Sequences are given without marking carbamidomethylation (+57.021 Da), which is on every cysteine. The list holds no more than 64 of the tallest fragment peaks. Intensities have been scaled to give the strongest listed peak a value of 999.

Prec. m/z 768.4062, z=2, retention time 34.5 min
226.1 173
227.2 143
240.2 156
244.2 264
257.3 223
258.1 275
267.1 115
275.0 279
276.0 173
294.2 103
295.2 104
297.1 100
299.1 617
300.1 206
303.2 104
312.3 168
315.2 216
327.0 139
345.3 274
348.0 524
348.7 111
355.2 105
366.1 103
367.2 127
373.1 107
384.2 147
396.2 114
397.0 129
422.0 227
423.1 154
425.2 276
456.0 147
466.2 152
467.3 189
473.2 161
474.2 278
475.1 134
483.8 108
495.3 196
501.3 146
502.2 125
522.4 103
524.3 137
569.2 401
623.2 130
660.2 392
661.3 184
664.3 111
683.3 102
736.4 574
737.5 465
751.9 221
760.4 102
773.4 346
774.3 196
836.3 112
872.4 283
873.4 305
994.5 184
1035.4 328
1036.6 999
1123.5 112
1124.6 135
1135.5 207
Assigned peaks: 345.3 -> y3; 474.2 -> y4; 660.2 -> y6; 773.4 -> y7; 872.4 -> y8; 1035.4 -> y9; 244.2 -> b2; 315.2 -> b3; 501.3 -> b5; 664.3 -> b6; 226.1 -> b2-18; 297.1 -> b3-18; 384.2 -> b4-18; 473.2 -> a5; 661.3 -> y6 M+1; 774.3 -> y7 M+1
Best hit: KDASVYVIGEEGIR - 99%
Elemental formula: C67H110N18O23 | Monoisotopic mass: 1534.7991 Da | Precursor error: -0.8 ppm | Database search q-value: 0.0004 | Protein: 5'-nucleotidase YutF (yutF, O32125) | Location: 85-98 | Species: Bacillus subtilis

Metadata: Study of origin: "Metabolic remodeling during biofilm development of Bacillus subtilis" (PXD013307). Derived from Bacillus subtilis subsp. subtilis NCIB 3610 = ATCC 6051 = DSM 10. The sample: strain: NCIB 3610; material: pellicle biofilm cells; time: 28 h. The sample was digested using trypsin. The peptide ions were fragmented by HCD. Fragment masses are of low resolution, good to about 0.5 m/z.